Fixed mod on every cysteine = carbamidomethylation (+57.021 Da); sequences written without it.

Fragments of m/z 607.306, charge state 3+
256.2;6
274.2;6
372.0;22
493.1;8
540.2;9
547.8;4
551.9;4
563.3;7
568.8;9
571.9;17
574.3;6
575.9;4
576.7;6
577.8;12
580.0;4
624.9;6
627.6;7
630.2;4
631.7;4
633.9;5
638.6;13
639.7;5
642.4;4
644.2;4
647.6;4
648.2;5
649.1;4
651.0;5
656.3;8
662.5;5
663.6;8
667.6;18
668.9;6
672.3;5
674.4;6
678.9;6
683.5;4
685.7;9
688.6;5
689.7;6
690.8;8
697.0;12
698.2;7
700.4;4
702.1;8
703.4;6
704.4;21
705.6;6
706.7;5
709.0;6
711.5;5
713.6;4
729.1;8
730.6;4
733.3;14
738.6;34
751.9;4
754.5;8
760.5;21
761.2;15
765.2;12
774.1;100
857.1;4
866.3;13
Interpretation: DMIKIMSQVRASDAPSA
Match probability: 0.90
PTMs: none
Molecular formula: C75H130N22O26S2
Bond coverage: 3 of 16
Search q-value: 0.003
Order not fixed by the main ion series: D1-D13, P15-S16
Peak annotations: {"256.2": "y3-H2O", "274.2": "y3", "577.8": "b16+++", "704.4": "a6", "738.6": "b13++", "765.2": "b14-H2O++", "774.1": "b14++", "866.3": "b16++"}

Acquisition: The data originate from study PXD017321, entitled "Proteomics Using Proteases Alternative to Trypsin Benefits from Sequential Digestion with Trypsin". The sample was taken from Schizosaccharomyces pombe OY26. Conditions of this sample: strain: oy26; material: whole cell lysate; extract: in-gel digest with AspN. Digestion was done with Asp-N. The fragmentation method was CID, and the measurements were made on LTQ Orbitrap Elite. Fragment masses are of low resolution, good to about 0.5 m/z.